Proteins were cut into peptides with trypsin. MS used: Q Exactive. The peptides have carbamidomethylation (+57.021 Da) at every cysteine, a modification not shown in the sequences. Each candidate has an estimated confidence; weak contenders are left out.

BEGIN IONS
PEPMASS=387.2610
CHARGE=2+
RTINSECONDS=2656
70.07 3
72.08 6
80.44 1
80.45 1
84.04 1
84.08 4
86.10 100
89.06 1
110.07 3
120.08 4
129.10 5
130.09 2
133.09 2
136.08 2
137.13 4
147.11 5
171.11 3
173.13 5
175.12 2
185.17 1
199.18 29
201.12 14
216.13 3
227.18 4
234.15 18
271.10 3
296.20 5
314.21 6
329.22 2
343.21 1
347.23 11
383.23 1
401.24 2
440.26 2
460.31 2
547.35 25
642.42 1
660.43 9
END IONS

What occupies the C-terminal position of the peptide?
K (lysine).

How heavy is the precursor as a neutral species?
Neutral mass = 2 × (m/z − 1.00728) = 772.507 Da.

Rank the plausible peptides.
{"IISLLSK": "confident, 99%"}

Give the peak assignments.
147.11  y1
234.15  y2
347.23  y3
460.31  y4
547.35  y5
660.43  y6
227.18  b2
314.21  b3
129.10  y1-H2O
130.09  y1-NH3
216.13  y2-H2O
329.22  y3-H2O
642.42  y6-H2O
296.20  b3-H2O
199.18  a2
173.13  internal IS-CO
201.12  internal IS
401.24  internal SLLS
84.08  imm(K-NH3)
86.10  imm(L/I)

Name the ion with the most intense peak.
m/z 86.10 is identified as imm(L/I), representing the immonium ion of leucine or isoleucine.

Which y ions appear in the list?
y1, y2, y3, y4, y5 and y6.

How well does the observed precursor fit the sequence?
Calc. m/z 387.2602, error +2.1 ppm.